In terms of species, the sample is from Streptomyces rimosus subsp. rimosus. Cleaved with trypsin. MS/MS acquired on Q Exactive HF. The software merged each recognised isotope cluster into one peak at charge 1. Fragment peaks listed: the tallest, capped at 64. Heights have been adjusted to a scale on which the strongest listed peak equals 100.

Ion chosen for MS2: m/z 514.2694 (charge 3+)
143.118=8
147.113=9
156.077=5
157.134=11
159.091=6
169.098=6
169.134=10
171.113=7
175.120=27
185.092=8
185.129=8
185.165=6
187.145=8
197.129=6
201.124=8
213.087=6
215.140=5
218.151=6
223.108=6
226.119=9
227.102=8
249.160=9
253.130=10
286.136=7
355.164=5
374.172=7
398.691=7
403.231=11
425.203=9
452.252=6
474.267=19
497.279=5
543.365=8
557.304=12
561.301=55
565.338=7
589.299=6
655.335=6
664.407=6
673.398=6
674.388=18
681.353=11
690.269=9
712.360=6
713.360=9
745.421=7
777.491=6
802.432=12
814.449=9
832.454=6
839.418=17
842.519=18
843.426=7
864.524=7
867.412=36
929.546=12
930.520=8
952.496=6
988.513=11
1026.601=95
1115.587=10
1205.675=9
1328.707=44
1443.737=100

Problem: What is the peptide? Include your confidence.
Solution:
* PDGRPWSALSAVER (confident, 99%)

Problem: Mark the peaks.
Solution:
AV-28 internal: 143.118
AL-28 internal: 157.134
imm. W: 159.091
AV internal: 171.113
y1: 175.120
a2: 185.092
AL internal: 185.129
LS internal: 201.124
b2: 213.087
b5-18^2+: 253.130
b7^2+: 398.691
y3: 403.231
b8-18^2+: 425.203
y4: 474.267
y5: 561.301
y6: 674.388
y13-18^2+: 713.360
y7: 745.421
y8-18: 814.449
y8: 832.454
a8: 839.418
b8: 867.412
y10: 1115.587
y12: 1328.707
y13: 1443.737

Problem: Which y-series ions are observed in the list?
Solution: y1, y3, y4, y5, y6, y7, y8, y10, y12 and y13.